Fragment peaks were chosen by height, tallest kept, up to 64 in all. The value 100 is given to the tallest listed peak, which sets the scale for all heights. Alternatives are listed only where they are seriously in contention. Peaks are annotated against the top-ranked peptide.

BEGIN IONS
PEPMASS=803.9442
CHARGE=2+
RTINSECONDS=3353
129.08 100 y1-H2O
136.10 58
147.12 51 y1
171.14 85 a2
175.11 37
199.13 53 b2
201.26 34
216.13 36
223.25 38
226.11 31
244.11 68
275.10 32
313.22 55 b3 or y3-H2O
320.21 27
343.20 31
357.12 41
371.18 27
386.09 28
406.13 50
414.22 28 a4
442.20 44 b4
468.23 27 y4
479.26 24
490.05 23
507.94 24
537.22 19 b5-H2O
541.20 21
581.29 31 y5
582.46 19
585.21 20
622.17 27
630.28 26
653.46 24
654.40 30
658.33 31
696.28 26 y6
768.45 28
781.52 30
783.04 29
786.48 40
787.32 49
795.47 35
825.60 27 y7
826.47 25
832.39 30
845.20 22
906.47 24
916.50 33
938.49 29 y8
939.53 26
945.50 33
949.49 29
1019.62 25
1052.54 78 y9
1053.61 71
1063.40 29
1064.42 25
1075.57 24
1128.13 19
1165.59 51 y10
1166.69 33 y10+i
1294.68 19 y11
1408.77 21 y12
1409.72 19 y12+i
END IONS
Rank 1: VVNEINIEDLHLAK
Estimated confidence: 0.99
Modified residues: none
Elemental formula: C71H119N19O23
Precursor error: +0.8 ppm
Share of listed intensity explained: 36%
Order not shown by the fragments: H11-A13

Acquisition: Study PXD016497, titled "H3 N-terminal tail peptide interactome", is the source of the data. Sample source (organism): Xenopus laevis. Sample details: material: egg extract; extract: biotinylated H3.3 N-terminal tail peptide pull-down, streptavidin beads. The peptides result from digestion with trypsin. Acquisition: HCD on Orbitrap Fusion. Low-resolution MS/MS; allow 0.5 m/z on fragment masses.